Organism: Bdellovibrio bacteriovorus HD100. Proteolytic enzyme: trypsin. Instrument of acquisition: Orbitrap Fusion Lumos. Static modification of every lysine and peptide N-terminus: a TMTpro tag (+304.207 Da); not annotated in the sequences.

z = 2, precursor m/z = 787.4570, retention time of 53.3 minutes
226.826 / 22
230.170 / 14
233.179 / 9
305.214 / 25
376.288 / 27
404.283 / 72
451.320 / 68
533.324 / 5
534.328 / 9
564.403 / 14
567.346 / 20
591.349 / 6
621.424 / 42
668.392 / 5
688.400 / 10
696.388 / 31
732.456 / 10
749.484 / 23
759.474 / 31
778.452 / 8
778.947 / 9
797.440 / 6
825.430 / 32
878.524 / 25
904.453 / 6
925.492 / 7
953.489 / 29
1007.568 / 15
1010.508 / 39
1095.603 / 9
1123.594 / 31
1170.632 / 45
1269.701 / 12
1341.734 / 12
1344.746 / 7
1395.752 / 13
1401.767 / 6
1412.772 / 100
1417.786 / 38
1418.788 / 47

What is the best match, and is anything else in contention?
  VYEEQGIK: 0.99

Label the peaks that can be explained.
tag ion at 305.21, a1 at 376.29, b1 at 404.28, y1 at 451.32, y2 at 564.40, b2 at 567.35, y3 at 621.42, a3 at 668.39, b3 at 696.39, y4-NH3 at 732.46, y4 at 749.48, precursor-H2O^2 at 778.45, precursor-NH3^2 at 778.95, a4 at 797.44, b4 at 825.43, y5 at 878.52, a5 at 925.49, b5 at 953.49, y6 at 1007.57, b6 at 1010.51, a7 at 1095.60, b7 at 1123.59, y7 at 1170.63